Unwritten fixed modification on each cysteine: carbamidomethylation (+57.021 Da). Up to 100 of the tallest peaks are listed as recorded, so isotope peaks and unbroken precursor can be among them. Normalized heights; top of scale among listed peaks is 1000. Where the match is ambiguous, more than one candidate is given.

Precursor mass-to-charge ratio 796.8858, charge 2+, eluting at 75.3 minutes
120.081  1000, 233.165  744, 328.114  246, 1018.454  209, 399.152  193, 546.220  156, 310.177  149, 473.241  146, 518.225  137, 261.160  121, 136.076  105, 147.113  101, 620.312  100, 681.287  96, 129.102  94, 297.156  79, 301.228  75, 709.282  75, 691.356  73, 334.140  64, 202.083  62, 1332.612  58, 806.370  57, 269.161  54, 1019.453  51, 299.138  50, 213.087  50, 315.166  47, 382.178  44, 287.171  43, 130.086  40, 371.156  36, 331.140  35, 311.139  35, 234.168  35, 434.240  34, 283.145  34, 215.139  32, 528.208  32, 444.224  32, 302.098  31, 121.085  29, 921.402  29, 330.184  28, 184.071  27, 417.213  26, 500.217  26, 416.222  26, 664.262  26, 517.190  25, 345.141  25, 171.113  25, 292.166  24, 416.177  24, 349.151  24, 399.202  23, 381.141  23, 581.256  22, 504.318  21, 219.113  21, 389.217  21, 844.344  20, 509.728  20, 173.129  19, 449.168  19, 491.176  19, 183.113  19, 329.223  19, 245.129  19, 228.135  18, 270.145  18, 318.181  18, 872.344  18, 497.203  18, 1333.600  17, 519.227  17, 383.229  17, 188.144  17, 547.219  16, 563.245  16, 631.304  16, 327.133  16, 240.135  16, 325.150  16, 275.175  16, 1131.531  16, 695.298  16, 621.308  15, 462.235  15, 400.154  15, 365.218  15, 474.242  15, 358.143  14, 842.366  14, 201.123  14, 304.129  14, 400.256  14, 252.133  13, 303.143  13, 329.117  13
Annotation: immonium F = 120.081, immonium F 13C = 121.085, y1-H2O = 129.102, y1-NH3 = 130.086, immonium Y = 136.076, y1 = 147.113, IG internal = 171.113, SL-CO internal = 173.129, SL-H2O internal = 183.113, GGS-H2O internal = 184.071, SL internal = 201.123, GGS internal = 202.083, PD internal = 213.087, AF internal = 219.113, IGG internal = 228.135, a2 = 233.165, a2 13C = 234.168, b2 = 261.160, FY-CO internal = 283.145, y2-H2O = 292.166, YY-CO internal = 299.138, DDA internal = 302.098, y2 = 310.177, FY internal = 311.139, IGGS internal = 315.166, b3 = 318.181, YY internal = 327.133, PDD internal = 328.114, PDD internal 13C = 329.117, DAF internal = 334.140, AFY internal = 382.178, PDDA internal = 399.152, PDDA internal 13C = 400.154, a5 = 434.240, b5-H2O = 444.224, DDAF internal = 449.168, b5 = 462.235, y3 = 473.241, y3 13C = 474.242, DAFY internal = 497.203, y8^2 = 509.728, PDDAF internal = 546.220, PDDAF internal 13C = 547.219, y4 = 620.312, PDDAFY internal = 709.282, y6 = 806.370, y7 = 921.402, y8 = 1018.454, y8 13C = 1019.453, y9 = 1131.531, y12 = 1332.612
Top candidate: FIGGSLPDDAFYYK (prob. 99%)
Modified residues: none; Elemental formula: C77H105N15O22; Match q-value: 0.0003; Source protein: SsuA/THI5-like domain-containing protein (TDE_0212, Q73R79); Protein's organism: Treponema denticola; Observed mass: 1591.757 Da

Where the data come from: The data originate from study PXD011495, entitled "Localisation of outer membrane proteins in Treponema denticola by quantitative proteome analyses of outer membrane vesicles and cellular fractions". Organism: Treponema denticola ATCC 35405. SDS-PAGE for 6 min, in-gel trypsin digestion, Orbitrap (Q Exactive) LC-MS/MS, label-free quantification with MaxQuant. The sample: strain: ATCC 35405. The protease here was trypsin. These are HCD spectra acquired on Q Exactive.